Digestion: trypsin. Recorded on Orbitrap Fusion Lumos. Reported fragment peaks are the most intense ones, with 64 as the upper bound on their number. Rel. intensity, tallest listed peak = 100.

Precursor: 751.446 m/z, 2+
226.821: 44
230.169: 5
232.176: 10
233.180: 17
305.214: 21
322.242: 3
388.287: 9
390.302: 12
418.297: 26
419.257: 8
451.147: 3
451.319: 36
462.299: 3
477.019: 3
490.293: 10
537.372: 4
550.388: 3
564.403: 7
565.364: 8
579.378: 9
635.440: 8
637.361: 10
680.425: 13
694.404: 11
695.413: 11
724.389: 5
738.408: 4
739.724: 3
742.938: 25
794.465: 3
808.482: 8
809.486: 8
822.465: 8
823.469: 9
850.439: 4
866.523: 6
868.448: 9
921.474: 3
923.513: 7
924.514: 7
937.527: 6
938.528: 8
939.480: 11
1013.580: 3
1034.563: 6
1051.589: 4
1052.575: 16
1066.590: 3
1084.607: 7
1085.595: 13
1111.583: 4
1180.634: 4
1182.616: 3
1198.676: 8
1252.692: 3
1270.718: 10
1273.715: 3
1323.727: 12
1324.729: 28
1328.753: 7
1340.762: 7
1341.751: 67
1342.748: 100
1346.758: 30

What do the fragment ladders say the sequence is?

The 2+ precursor at m/z 751.446 corresponds to a neutral mass of 1500.877 Da.

y series, read from the C-terminus, starting from water plus a proton (19.018):
y1 451.319: +432.301 = K(+304.21)
y2 579.378: +128.059 = Q
y3 680.425: +101.047 = T
y4 808.482: +128.057 = Q
y5 937.527: +129.045 = E
Gap from the last y ion to MH+: 564.36 = a gap consistent with F + L/I, after taking off the terminal +304.21

b series read N-terminus first; origin at a proton (1.007):
b1 418.297: +417.290 = L/I with the terminal +304.21
b2 565.364: +147.067 = F
b3 694.404: +129.040 = E
b4 822.465: +128.061 = Q
b5 923.513: +101.048 = T
Taking water and the last b ion from MH+ leaves 560.36 = a gap consistent with K(+304.21) + Q

Result: [TMTpro]-LFEQTQK[TMTpro], 1500.880 Da (calculated). Telling L from I takes more than these masses.

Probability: 0.99
Ions assigned:
| m/z | ion |
|---|---|
| 305.214 | intact tag |
| 390.302 | a1 |
| 418.297 | b1 |
| 451.319 | y1 |
| 537.372 | a2 |
| 565.364 | b2 |
| 579.378 | y2 |
| 680.425 | y3 |
| 694.404 | b3 |
| 742.938 | prec-NH3++ |
| 794.465 | a4 |
| 808.482 | y4 |
| 809.486 | y4 M+1 |
| 822.465 | b4 |
| 923.513 | b5 |
| 924.514 | b5 M+1 |
| 937.527 | y5 |
| 1066.590 | y6-H2O |